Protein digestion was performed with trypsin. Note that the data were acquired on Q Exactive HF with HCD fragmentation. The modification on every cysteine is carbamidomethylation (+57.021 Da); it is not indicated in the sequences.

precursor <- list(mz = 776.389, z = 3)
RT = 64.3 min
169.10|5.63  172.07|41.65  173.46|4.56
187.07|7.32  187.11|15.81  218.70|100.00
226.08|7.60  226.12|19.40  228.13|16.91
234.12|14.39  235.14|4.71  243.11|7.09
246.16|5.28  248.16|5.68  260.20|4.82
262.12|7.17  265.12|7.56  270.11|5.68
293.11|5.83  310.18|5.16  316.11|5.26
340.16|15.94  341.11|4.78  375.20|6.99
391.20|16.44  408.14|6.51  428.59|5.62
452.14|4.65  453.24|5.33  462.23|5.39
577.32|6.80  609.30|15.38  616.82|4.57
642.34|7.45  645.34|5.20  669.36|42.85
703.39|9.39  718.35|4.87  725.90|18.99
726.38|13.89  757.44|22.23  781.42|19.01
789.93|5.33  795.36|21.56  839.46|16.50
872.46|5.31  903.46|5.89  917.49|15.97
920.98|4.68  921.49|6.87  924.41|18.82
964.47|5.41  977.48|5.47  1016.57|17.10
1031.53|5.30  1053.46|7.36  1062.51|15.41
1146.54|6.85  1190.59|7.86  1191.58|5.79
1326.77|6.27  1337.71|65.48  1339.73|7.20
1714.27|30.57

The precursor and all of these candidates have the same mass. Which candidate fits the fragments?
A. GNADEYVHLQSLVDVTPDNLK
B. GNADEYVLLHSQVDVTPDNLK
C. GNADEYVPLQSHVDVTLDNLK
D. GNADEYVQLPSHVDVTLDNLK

D. Matched b and y ions per candidate: 7 for A, 7 for B, 11 for C and 14 for D.

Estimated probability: 0.99
Identified fragments: 172.07 [b2], 226.08 [b3-NH3], 243.11 [b3], 260.20 [y2], 316.11 [ADE internal], 341.11 [b4-NH3], 391.20 [YVQ internal], 577.32 [y10++], 669.36 [y12++], 703.39 [y6], 725.90 [y13++], 781.42 [y14-NH3++], 789.93 [y14++], 839.46 [y15++], 917.49 [y8], 920.98 [y16++], 977.48 [b18++], 1016.57 [y9], 1337.71 [y12]
Another precursor seems to contribute: AFVHWYVGEGMEEGEFSEAR [z=3] - 246.16 [y2], 375.20 [y3], 462.23 [y4], 609.30 [y5], 795.36 [y7], 903.46 [b7], 924.41 [y8], 1146.54 [b10]